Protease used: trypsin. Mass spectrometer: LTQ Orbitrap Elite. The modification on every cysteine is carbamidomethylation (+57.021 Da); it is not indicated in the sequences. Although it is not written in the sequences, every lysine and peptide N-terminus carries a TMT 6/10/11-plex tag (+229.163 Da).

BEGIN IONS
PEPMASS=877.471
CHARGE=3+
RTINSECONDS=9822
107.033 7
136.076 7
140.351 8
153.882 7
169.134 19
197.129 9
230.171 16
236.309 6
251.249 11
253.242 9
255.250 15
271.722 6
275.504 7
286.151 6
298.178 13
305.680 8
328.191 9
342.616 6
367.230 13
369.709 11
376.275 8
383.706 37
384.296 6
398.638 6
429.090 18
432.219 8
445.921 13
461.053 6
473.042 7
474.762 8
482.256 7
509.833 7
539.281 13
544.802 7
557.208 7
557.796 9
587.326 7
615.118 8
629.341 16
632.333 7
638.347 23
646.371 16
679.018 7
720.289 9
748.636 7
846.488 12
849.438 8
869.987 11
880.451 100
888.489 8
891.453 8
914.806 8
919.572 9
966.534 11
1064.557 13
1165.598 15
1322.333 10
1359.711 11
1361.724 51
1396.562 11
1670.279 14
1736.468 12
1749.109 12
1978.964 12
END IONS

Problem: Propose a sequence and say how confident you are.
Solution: HN[Deamidated]GVQNLYIPVTMSSIPVFQR
How sure: 0.99

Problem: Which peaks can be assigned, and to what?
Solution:
646.371 → y5
846.488 → y7
1064.557 → y9
1165.598 → y10
1361.724 → y12
367.230 → b1
482.256 → b2
539.281 → b3
638.347 → b4
383.706 → b5^2
880.451 → b6
849.438 → b13^2
286.151 → y2-17
629.341 → y5-17
432.219 → b6-17^2
169.134 → int(PV-28)
197.129 → int(PV)
298.178 → int(PVT)
136.076 → Imm-Y
230.171 → whole tag

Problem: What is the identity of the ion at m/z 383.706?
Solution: Ion b5^2 is the peak at m/z 383.706: the first 5 residues (HNGVQ), charge 2+.

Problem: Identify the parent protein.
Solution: Neutral alpha-glucosidase AB (A0A3Q2CWG7), residues 793 to 813 (shared; other genes: 2).